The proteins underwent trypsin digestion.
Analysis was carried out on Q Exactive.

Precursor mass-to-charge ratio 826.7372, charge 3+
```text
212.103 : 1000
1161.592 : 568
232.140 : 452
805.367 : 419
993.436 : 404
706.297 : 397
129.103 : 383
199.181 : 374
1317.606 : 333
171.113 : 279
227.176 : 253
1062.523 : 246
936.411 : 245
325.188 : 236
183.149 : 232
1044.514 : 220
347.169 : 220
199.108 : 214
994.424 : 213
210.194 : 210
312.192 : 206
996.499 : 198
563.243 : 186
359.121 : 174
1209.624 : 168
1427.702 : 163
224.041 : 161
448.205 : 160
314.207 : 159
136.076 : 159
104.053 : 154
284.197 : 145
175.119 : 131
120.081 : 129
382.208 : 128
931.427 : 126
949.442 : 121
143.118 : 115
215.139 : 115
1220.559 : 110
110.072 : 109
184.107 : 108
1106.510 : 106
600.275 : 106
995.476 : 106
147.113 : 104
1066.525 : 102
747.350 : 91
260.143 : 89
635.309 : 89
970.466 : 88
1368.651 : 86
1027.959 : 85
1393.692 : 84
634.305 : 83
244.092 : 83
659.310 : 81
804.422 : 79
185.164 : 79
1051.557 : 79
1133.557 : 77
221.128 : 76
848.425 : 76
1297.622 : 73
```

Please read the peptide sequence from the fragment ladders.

In neutral form, the 3+ precursor at m/z 826.7372 has a mass of 2477.190 Da.

With water plus a proton (19.018) as the starting point, the y ladder from the C-terminus reads:
y1 175.119: +156.101 = R
y2 232.140: +57.021 = G
y3 347.169: +115.029 = D
y5 563.243: +216.074 = a gap, perhaps C + L/I, or D + T, or E + S
y6 706.297: +143.054 = E(+14.02)
y7 805.367: +99.070 = V
y8 936.411: +131.044 = M
y9 993.436: +57.025 = G
y10 1106.510: +113.074 = L/I
y11 1220.559: +114.049 = N
y12 1317.606: +97.047 = P
From the last y ion up to MH+: 1160.59 = a stretch that the mass alone does not identify

The b series is read from the N-terminus and starts from a proton (1.007):
b? 600.275: +599.268 = a stretch that the mass alone does not identify
b? 747.350: +147.075 = F
b? 949.442: +202.092 = a gap, perhaps A + M, or C + V, or T + T
b? 1062.523: +113.081 = L/I
b? 1161.592: +99.069 = V

Sequence with mass gaps: {599.268}F{202.092}LVPNLGMVE[Methyl]{216.074}DGR. I and L are not distinguished.

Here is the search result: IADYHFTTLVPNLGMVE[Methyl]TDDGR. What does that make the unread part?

IADYH weighs 599.270, for the gap of 599.268.
TT weighs 202.095, for the gap of 202.092.
TD weighs 216.075, for the gap of 216.074.
The whole peptide comes to 2477.190 Da, against 2477.190 measured.

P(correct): 90%
Interpreted peaks: {"104.053": "immonium M", "110.072": "immonium H", "120.081": "immonium F", "136.076": "immonium Y", "143.118": "internal LG-CO", "171.113": "internal LG", "175.119": "y1", "184.107": "internal PN-CO", "212.103": "internal PN", "215.139": "internal TL", "232.140": "y2", "314.207": "internal TLV", "325.188": "internal PNL", "347.169": "y3", "382.208": "internal PNLG", "563.243": "y5", "600.275": "b5", "659.310": "y12++", "706.297": "y6", "747.350": "b6", "805.367": "y7", "931.427": "b8-H2O", "936.411": "y8", "949.442": "b8", "993.436": "y9", "1044.514": "b9-H2O", "1062.523": "b9", "1066.525": "b19++", "1106.510": "y10", "1161.592": "b10", "1220.559": "y11", "1317.606": "y12"}